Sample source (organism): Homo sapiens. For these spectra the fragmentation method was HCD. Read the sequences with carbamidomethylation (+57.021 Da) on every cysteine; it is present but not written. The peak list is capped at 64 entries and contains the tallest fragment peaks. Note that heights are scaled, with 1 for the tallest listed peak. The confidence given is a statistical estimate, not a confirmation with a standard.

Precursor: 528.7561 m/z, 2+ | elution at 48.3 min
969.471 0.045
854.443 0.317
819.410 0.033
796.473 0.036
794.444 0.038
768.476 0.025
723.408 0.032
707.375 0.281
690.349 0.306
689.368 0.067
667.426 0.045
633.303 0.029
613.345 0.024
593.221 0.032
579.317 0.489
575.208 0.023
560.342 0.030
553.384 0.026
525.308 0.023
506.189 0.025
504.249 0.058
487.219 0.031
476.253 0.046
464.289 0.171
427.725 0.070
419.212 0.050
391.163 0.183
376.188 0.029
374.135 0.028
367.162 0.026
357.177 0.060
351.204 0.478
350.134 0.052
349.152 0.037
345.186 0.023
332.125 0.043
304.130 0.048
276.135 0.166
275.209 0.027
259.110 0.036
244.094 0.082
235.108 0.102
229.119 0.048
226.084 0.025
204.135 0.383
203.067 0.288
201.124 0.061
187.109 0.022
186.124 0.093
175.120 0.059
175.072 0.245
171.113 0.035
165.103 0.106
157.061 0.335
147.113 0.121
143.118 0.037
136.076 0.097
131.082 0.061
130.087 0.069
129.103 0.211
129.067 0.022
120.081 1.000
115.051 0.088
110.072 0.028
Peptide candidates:
#1 SDFQDIFGK - near certain
PTMs: none
Molecular formula: C48H69N11O16
Theoretical neutral mass: 1055.4924 Da
Precursor mass error: +5.0 ppm
Backbone bonds with an ion: 8 of 8
Source protein: Villin-like protein (VILL, O15195)
Position in protein: 825-833
Organism: Homo sapiens
Precursor neutral mass: 1055.498 Da
Stretches of unproven order: none
Peak annotations: immonium F 120.081 | y(1)-H2O 129.103 | y(1)-NH3 130.087 | y(1) 147.113 | a(2) 175.072 | y(2)-H2O 186.124 | y(2)-NH3 187.109 | internal-DI-CO 201.124 | b(2) 203.067 | y(2) 204.135 | internal-DI 229.119 | internal-QD 244.094 | internal-FQ 276.135 | b(3)-H2O 332.125 | y(6)-H2O++ 345.186 | b(3) 350.134 | y(3) 351.204 | internal-QDI 357.177 | internal-DIF 376.188 | internal-DFQ 391.163 | y(7)-NH3++ 419.212 | y(7)++ 427.725 | y(4) 464.289 | internal-FQDI 504.249 | internal-DFQD 506.189 | b(5)-H2O 575.208 | y(5) 579.317 | b(5) 593.221 | y(6)-H2O 689.368 | y(6)-NH3 690.349 | y(6) 707.375 | y(7) 854.443 | y(8) 969.471